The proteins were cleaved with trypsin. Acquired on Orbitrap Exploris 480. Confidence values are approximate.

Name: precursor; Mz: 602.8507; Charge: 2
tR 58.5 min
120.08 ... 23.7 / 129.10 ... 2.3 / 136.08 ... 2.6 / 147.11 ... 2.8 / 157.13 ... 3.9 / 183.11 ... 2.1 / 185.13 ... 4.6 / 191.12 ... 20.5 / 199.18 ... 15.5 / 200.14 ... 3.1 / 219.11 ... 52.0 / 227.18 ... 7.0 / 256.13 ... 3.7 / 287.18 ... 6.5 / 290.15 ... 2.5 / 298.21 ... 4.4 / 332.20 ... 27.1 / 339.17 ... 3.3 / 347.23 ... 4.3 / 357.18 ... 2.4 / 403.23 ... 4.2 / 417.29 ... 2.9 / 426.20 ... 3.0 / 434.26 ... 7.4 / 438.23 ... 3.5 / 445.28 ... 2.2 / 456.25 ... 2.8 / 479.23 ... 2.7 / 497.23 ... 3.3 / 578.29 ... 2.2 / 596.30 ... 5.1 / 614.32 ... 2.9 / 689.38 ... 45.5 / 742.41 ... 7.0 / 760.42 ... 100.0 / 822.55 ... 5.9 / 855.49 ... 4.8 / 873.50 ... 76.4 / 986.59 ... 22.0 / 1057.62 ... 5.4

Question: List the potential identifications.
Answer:
#1 FAIIASPASTVK (prob. 99%)

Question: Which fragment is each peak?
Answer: {"120.08": "imm F", "129.10": "y1-H2O", "147.11": "y1", "157.13": "internal AI-CO", "185.13": "internal AI", "191.12": "a2", "199.18": "internal II-CO", "219.11": "b2", "227.18": "internal II", "256.13": "internal ASP", "298.21": "internal AII", "332.20": "b3", "347.23": "y3", "357.18": "internal PAST", "417.29": "a4", "434.26": "y4", "445.28": "b4", "456.25": "internal PASTV", "689.38": "y7", "742.41": "y8-H2O", "760.42": "y8", "855.49": "y9-H2O", "873.50": "y9", "986.59": "y10", "1057.62": "y11"}

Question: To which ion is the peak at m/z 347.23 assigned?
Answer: You are looking at y3 at m/z 347.23, which corresponds to the last 3 residues (TVK), charge 1+.